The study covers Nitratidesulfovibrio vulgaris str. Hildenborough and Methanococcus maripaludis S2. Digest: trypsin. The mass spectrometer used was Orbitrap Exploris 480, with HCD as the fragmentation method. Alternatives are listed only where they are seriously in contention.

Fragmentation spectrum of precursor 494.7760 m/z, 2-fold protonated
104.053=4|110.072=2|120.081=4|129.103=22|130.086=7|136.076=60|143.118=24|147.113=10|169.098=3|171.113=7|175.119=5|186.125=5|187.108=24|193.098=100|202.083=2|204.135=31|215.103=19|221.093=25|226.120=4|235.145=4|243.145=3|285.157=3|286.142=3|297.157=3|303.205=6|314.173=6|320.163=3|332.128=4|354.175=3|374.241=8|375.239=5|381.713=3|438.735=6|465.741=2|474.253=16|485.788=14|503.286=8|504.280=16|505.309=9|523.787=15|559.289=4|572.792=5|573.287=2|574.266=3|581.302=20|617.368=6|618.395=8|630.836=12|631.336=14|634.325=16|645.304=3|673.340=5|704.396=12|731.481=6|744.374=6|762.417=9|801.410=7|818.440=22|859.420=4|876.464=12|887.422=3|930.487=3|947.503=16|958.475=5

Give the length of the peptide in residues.
Its length is 9 residues.

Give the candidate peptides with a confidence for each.
GINSIESLR
How sure: very strong

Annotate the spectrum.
{"143.118": "a2", "171.113": "b2", "175.119": "y1", "285.157": "b3", "354.175": "b4-H2O", "375.239": "y3", "504.280": "y4", "617.368": "y5", "704.396": "y6", "801.410": "y7-NH3", "818.440": "y7"}

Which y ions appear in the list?
y1, y3, y4, y5, y6 and y7.

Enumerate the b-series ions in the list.
b2 and b3.